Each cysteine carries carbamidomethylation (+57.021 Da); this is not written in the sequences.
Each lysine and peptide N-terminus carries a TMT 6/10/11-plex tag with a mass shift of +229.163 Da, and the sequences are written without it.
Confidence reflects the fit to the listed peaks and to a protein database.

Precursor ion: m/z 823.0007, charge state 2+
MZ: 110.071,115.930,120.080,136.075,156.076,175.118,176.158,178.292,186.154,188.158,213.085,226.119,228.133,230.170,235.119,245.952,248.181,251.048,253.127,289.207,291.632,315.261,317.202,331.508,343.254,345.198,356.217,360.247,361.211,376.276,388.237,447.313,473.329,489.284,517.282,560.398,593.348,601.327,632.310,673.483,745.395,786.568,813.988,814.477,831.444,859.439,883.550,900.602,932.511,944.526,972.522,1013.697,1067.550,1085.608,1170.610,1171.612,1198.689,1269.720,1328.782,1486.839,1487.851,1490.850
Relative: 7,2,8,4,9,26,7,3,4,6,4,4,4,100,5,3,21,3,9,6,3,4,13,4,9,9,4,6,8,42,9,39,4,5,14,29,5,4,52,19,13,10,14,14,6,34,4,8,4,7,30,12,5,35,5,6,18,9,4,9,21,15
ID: SAEDLNLLIAK 0.50; or SAEDINLLIAK 0.50
The sequence fits with Ile and with Leu.
Ions assigned, assuming the first: 228.133 (int LN); 230.170 (whole tag); 289.207 (a1); 317.202 (b1); 360.247 (a2); 376.276 (y1); 388.237 (b2); 447.313 (y2); 489.284 (a3); 517.282 (b3); 560.398 (y3); 632.310 (b4); 673.483 (y4); 745.395 (b5); 786.568 (y5); 813.988 (prec-H2O²⁺); 814.477 (prec-NH3²⁺); 831.444 (a6); 859.439 (b6); 900.602 (y6); 944.526 (a7); 972.522 (b7); 1013.697 (y7); 1085.608 (b8); 1198.689 (b9); 1269.720 (b10)

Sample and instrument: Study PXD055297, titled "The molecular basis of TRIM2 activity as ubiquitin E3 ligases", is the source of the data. Organisms in this study: Homo sapiens and Mus musculus. Protein cleavage by trypsin. The experiment used HCD for fragmentation.